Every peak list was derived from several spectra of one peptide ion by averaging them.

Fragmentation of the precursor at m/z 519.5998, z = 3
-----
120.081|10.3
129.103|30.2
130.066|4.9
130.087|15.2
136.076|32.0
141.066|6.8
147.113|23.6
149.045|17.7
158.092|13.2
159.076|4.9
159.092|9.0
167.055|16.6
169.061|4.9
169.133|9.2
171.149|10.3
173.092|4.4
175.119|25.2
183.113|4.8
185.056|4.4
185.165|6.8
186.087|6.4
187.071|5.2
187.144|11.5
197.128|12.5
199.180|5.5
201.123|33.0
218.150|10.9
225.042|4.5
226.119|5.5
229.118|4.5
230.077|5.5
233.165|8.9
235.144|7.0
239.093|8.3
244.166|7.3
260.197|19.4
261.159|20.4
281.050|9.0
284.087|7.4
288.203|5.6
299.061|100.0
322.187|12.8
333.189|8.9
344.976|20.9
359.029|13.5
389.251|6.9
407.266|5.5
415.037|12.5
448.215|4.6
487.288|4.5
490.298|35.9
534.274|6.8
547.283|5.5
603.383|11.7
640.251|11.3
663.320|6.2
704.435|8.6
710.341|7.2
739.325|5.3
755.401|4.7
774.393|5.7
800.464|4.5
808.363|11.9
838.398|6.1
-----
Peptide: IDHGGC[+57.0215]VNTLTTLR (99%)
Elemental formula: C64H109N21O22S; Protein's organism: Escherichia coli
Interpreted peaks: 158.092 = y1-NH3+; 175.119 = y1+; 201.123 = a2+; 229.118 = b2+; 288.203 = y2+; 389.251 = y3+; 490.298 = y4+; 603.383 = y5+; 640.251 = b6+; 704.435 = y6+; 739.325 = b7+; 800.464 = y7-H2O+

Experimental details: The sample material stems from Escherichia coli. Fragmented by HCD.